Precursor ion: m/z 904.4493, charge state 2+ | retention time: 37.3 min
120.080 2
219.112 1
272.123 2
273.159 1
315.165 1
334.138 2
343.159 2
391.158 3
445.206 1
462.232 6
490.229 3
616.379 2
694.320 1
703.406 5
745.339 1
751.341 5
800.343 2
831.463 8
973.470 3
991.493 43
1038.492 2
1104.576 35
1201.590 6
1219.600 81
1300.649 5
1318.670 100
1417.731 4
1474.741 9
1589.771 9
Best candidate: FADGVVDIC[Carbamidomethyl]QSNTILR
Chance of being right: 99%
Modifications: carbamidomethylation on C9; Theoretical neutral mass: 1806.8934 Da; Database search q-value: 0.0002; Order not fixed by the main ion series: F1-A2, N12-R16
Peak assignments: 120.08 immonium F, 219.11 b2+, 272.12 internal-DGV, 334.14 b3+, 343.16 internal-ADGV, 391.16 b4+, 462.23 a5+, 490.23 b5+, 616.38 y5+, 703.41 y6+, 831.46 y7+, 991.49 y8+, 1104.58 y9+, 1201.59 y10-H2O+, 1219.60 y10+, 1300.65 y11-H2O+, 1318.67 y11+, 1417.73 y12+, 1589.77 y14+

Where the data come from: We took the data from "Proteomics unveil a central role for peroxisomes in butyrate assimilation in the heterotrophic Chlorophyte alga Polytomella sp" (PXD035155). Sample species: Polytomella sp. SAG 198.80. Proteolysis: trypsin. The mass spectrometer was Q Exactive HF.